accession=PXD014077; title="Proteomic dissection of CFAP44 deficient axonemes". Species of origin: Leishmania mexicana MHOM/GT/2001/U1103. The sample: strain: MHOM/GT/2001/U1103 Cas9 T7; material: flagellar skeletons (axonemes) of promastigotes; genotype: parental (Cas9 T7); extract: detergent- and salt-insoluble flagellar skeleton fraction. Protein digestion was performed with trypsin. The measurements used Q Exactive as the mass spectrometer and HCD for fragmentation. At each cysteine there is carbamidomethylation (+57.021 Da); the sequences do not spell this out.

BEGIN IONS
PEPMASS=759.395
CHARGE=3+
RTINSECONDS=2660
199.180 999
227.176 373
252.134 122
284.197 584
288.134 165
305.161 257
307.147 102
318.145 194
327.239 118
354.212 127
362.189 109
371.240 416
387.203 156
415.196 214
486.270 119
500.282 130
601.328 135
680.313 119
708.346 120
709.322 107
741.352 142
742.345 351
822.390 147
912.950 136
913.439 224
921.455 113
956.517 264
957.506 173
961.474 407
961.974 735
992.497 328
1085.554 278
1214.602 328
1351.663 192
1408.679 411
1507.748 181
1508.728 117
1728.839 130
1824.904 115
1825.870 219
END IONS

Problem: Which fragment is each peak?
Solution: 371.240: y3 | 500.282: y4 | 601.328: y5 | 956.517: y9 | 1085.554: y10 | 1214.602: y11 | 1351.663: y12 | 1408.679: y13 | 1507.748: y14 | 1824.904: y17 | 912.950: y17²⁺ | 961.474: y18²⁺ | 227.176: b2 | 284.197: b3 | 354.212: y3-NH3 | 199.180: a2 | 252.134: int. PPG | 318.145: int. PGY | 415.196: int. PPGY | 961.974: y18²⁺ M+1

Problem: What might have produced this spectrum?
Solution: LIGAPPGYVGHEEGGQLTEPVR (prob. 99%)

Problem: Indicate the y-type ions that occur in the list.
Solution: y3, y4, y5, y9, y10, y11, y12, y13, y14, y17 and y18.

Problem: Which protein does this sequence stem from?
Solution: ATP-dependent Clp protease subunit, heat shock protein 100 (HSP100) (LMXM_08_29_1270, E9ALU6), residues 646 to 667.